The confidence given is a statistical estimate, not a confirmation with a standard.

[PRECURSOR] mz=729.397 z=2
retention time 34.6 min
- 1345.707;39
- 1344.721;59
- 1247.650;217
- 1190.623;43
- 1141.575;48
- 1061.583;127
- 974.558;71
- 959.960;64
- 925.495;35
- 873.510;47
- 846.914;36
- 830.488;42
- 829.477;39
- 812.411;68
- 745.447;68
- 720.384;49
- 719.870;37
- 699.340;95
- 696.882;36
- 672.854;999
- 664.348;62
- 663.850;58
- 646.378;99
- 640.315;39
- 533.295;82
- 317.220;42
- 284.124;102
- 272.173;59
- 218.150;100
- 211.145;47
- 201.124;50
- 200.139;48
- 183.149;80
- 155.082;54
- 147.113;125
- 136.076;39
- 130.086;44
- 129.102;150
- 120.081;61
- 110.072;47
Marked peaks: y1 +K at 147.113, y2 +A at 218.150, y3 +V at 317.220, y5 +SE at 533.295, y6 +L at 646.378, y7 +V at 745.447, y8 +Q at 873.510, y9 +T at 974.558, y10 +S at 1061.583, y11 +E at 1190.623, y12 +G at 1247.650, y13 +P at 1344.721, y13++ at 672.854, b2 +IP at 211.145, b8 at 812.411, b9 +L at 925.495, b11 +SE at 1141.575, y1-H2O at 129.102, y1-NH3 at 130.086, y2-H2O at 200.139, y2-NH3 at 201.124, y13-H2O++ at 663.850, y13-NH3++ at 664.348, a2 at 183.149, p-H2O++ at 720.384, internal PG at 155.082, internal PGE at 284.124
Ranked matches:
* IPGESTQVLSEVAK: 0.99
Formula: C63H108N16O23; Monoisotopic mass: 1456.7773 Da; Matched intensity: 82%; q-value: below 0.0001; Stretches of unproven order: S10-E11

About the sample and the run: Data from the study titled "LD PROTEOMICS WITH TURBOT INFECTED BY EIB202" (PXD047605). Source species: Scophthalmus maximus. Experimental condition: material: liver lipid droplets; time: 48 hours post-injection; treatment: PBS injection (control). The protein sample was treated with trypsin for digestion. The instrument was Q Exactive HF, and the fragmentation method was HCD.